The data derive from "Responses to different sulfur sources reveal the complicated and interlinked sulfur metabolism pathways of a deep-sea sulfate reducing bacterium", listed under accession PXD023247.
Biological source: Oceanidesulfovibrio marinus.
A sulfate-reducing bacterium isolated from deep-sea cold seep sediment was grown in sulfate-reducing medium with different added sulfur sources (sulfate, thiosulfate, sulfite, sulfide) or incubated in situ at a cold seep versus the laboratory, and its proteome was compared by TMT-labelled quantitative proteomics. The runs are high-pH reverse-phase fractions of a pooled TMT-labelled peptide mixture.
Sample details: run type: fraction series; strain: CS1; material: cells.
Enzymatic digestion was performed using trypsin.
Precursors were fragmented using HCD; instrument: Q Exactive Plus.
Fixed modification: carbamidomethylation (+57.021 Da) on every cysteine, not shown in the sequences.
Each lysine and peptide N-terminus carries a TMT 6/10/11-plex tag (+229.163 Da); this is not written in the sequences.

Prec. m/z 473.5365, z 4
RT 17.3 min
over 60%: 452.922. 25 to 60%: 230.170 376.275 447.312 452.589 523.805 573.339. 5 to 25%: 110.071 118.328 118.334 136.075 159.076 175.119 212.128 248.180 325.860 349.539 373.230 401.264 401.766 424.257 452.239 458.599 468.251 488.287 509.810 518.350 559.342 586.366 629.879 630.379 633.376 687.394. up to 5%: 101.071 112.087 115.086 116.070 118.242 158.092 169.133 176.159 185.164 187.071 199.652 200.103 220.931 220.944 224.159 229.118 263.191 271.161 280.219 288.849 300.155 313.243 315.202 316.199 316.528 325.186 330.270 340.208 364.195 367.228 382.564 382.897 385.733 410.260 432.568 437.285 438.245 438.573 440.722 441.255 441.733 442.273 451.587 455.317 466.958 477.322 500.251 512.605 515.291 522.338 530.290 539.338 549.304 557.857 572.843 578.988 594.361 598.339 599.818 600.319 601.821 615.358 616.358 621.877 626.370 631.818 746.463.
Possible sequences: {"RVPQHQAVIDAAK": "near certain, 99%"}
Molecular formula: C78[13C]8H145N23[15N]2O22
Bonds covered: 8 of 12
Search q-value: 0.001
Neutral mass: 1890.117 Da
Ions assigned:
ion	m/z
imm Q	101.071
imm H	110.071
imm R-NH3	112.087
internal DA-CO	159.076
internal DA	187.071
internal QA	200.103
y2 2+	224.159
internal ID	229.118
cleaved tag	230.170
internal IDA	300.155
internal VPQ	325.186
b6 3+	325.860
b7 3+	349.539
y1	376.275
b8 3+	382.564
b5 2+	424.257
y2	447.312
b10 3+	458.599
b6 2+	488.287
b7-NH3 2+	515.291
y3	518.350
b7 2+	523.805
b8 2+	573.339
b9 2+	629.879
b9 2+ isotope	630.379
y4	633.376
b10 2+	687.394
y5	746.463